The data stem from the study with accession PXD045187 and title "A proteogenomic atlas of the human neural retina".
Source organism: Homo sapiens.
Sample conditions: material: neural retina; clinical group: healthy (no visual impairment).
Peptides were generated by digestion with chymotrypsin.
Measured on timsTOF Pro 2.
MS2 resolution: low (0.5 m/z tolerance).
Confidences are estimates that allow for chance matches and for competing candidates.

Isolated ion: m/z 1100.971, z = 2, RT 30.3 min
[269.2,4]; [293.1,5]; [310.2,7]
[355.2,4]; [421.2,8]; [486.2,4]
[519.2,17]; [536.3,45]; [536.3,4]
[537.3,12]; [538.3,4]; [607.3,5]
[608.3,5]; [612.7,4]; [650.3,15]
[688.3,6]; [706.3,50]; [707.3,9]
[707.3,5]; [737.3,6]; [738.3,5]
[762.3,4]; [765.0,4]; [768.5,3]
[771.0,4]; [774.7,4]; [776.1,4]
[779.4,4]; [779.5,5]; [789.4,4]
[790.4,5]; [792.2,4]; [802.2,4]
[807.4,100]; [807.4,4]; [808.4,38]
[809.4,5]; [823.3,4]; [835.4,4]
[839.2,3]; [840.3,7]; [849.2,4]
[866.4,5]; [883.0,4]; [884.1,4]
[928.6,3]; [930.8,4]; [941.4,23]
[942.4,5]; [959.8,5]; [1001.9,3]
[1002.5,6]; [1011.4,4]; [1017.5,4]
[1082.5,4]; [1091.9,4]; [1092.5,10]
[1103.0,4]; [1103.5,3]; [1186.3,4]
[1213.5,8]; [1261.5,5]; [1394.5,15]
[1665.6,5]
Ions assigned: 293.1 is y2-17; 310.2 is y2; 421.2 is b4; 519.2 is y4-17; 536.3 is y4; 607.3 is b6; 650.3 is y5; 688.3 is b7-18; 706.3 is b7; 707.3 is b7+i; 737.3 is y6; 779.5 is a8; 789.4 is b8-18; 790.4 is b8-17; 807.4 is b8; 823.3 is y7-17; 840.3 is y7; 941.4 is y8; 942.4 is y8+i; 1091.9 is p-18(2+); 1394.5 is y12; 1665.6 is b16
Rank 1: GFESGEVTPDQITCSNPEQY
Estimated confidence: 99%
Mods: none
Formula: C93H137N23O37S
Theoretical neutral mass: 2199.9266 Da
Share of listed intensity explained: 61%
Bonds covered: 10 of 19
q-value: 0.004
Source protein: Retinoschisin (RS1, O15537)
Precursor neutral mass: 2199.927 Da